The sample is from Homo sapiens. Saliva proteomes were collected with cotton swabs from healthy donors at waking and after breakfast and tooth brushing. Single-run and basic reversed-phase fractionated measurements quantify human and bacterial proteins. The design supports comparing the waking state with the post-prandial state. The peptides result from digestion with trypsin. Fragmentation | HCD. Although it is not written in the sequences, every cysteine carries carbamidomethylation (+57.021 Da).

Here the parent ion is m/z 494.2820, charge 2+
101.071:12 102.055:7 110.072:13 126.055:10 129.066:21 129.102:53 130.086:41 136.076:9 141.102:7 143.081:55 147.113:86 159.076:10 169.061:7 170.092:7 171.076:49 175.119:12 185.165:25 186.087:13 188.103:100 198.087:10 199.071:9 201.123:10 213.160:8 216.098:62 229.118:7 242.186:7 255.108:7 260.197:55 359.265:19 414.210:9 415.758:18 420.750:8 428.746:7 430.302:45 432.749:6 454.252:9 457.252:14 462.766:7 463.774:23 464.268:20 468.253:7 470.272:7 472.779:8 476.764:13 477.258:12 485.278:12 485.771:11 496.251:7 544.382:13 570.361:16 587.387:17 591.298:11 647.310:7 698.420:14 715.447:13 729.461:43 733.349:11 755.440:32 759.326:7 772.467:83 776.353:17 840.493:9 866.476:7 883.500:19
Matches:
1. NTGQR[Deamidated]AVLK | 99%
Mods: citrullination on R5 | Molecular formula: C41H74N14O14 | Bonds covered: 7 of 8 | Neutral mass: 986.549 Da
Peak labels: y1 147.11; y2 260.20; y3 359.27; y4 430.30; y5 587.39; y6 715.45; y7 772.47; b2 216.10; y1-18 129.10; y1-17 130.09; y2-18 242.19; y5-17 570.36; y6-17 698.42; y7-17 755.44; y8-17^2 428.75; b2-18 198.09; b2-17 199.07; b3-18 255.11; a2 188.10; precursor-18^2 485.28; precursor-17^2 485.77; internal TG 159.08; internal VL-28 185.17; internal GQ 186.09; internal VL 213.16; internal GQR[Deamidated]A 414.21; immonium Q 101.07